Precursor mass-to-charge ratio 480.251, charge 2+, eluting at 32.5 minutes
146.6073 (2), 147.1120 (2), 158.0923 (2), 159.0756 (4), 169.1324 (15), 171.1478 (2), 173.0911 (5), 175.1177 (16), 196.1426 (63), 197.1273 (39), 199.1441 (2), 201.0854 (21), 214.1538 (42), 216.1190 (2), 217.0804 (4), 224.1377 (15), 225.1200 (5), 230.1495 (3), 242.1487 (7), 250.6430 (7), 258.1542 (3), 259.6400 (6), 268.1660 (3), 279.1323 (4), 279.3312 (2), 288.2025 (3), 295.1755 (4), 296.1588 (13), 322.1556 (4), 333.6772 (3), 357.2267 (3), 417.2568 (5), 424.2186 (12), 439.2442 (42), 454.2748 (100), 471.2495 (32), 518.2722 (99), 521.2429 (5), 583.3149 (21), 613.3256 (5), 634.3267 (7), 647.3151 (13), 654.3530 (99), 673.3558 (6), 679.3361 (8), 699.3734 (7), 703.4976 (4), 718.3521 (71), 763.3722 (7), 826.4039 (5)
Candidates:
- QIAEPVM[Oxidation]R | firm, 98%
Elemental formula: C40H70N12O13S
Intensity explained: 66%
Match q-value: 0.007
Protein match: Alpha,alpha-trehalose-phosphate synthase [UDP-forming] 5 (TPS5, O23617)
Location: 683-690
Order not fixed by the main ion series: Q1-I2, P5-V6
Labelled peaks:
175.1177,y1
322.1556,y2
518.2722,y4
259.6400,y4++
647.3151,y5
718.3521,y6
242.1487,b2
158.0923,y1-NH3
258.1542,y2-CH4SO
454.2748,y4-CH4SO
583.3149,y5-CH4SO
654.3530,y6-CH4SO
224.1377,b2-H2O
225.1200,b2-NH3
295.1755,b3-H2O
296.1588,b3-NH3
424.2186,b4-H2O
214.1538,a2
471.2495,p-H2O++

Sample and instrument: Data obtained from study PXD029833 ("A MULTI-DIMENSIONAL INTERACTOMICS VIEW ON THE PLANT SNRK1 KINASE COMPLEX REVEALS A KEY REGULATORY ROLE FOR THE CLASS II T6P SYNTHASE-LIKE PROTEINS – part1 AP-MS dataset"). Organism of origin: Arabidopsis thaliana. Proteolytic enzyme: trypsin.